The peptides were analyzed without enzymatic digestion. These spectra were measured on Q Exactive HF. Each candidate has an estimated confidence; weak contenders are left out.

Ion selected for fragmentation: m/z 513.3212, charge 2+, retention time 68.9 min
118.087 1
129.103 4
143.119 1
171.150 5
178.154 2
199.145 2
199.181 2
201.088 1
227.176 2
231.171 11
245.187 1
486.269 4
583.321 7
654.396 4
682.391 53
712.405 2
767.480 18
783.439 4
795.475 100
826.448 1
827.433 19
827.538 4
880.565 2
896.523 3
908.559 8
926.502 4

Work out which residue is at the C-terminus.
Valine, symbol V.

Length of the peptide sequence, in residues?
Its length is 9 residues.

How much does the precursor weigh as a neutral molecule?
1024.628 Da; that is (m/z − 1.00728) times 2.

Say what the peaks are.
y1 at 118.087 | y2 at 231.171 | b4 at 486.269 | b5 at 583.321 | b6 at 682.391 | b7 at 795.475 | b8 at 908.559 | a6 at 654.396 | a7 at 767.480 | a8 at 880.565 | internal-II-CO at 199.181 | internal-II at 227.176

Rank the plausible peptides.
* RESLPVIIV (prob. 0.90)
* PTLDRVLIV (prob. 0.10)
The evidence is split between these peptides.